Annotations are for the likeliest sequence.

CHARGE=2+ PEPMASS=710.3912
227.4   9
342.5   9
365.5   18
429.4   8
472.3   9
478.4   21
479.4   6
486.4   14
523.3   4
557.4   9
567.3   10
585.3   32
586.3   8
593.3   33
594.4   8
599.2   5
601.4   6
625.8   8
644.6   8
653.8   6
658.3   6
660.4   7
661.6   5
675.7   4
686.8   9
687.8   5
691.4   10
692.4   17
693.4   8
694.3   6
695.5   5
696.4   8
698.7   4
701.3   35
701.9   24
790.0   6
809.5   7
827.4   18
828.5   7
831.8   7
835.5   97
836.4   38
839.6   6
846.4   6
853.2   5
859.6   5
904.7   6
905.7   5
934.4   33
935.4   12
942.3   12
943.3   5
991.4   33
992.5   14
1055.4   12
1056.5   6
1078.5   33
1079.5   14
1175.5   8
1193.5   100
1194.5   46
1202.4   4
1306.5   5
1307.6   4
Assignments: 478.4 (y4), 593.3 (y5 +D), 835.5 (y7 +EI), 934.4 (y8 +V), 991.4 (y9 +G), 1078.5 (y10 +S), 1193.5 (y11 +D), 1306.5 (y12 +L), 653.8 (y12 2+), 227.4 (b2 +IL), 429.4 (b4 +DS), 486.4 (b5 +G), 585.3 (b6 +V), 827.4 (b8 +EI), 942.3 (b9 +D), 1055.4 (b10 +I), 1202.4 (b11 +F), 1175.5 (y11-H2O), 567.3 (b6-H2O), 696.4 (b7-H2O), 809.5 (b8-H2O), 557.4 (a6), 701.3 (precursor-H2O 2+), 479.4 (y4 13C), 586.3 (b6 13C), 594.4 (y5 13C), 828.5 (b8 13C), 836.4 (y7 13C), 935.4 (y8 13C), 943.3 (b9 13C), 992.5 (y9 13C), 1056.5 (b10 13C), 1079.5 (y10 13C), 1194.5 (y11 13C), 1307.6 (y12 13C)
Best candidate: ILDSGVEIDIFAK - very high, 99%
Modifications: none
Elemental formula: C65H106N14O21
Error: +1.5 ppm
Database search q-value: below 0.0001
Measured neutral mass: 1418.768 Da

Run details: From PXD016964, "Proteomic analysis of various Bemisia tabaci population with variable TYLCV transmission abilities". Organism: Bemisia tabaci. The digestion used trypsin. Instrument used: LTQ Orbitrap Velos. Low-resolution MS/MS; allow 0.5 m/z on fragment masses.